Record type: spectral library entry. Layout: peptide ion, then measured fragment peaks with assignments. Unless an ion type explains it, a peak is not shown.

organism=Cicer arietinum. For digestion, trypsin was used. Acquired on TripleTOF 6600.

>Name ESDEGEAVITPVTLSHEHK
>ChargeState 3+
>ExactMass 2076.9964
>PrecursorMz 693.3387
MZ:147.113 intensity:157 ion:y(1)
MZ:171.112 intensity:105 ion:internal AV
MZ:199.068 intensity:210 ion:b(2)-H2O
MZ:245.076 intensity:262 ion:internal DE
MZ:258.107 intensity:262 ion:internal GEA
MZ:314.097 intensity:315 ion:b(3)-H2O
MZ:443.141 intensity:105 ion:b(4)-H2O
MZ:500.158 intensity:157 ion:b(5)-H2O
MZ:574.805 intensity:105 ion:y(10)++
MZ:631.344 intensity:158 ion:y(11)++
MZ:637.302 intensity:315 ion:y(5)
MZ:716.401 intensity:210 ion:y(13)++
MZ:750.380 intensity:157 ion:y(6)
MZ:817.308 intensity:105 ion:b(8)
MZ:851.437 intensity:472 ion:y(7)
MZ:1029.546 intensity:168 ion:y(9)-H2O
MZ:1047.552 intensity:999 ion:y(9)
MZ:1148.601 intensity:632 ion:y(10)
MZ:1261.693 intensity:157 ion:y(11)
MZ:1342.743 intensity:46 ion:y(12)-H2O
MZ:1617.874 intensity:105 ion:y(15)
$$$$
Confidence in the match: 0.99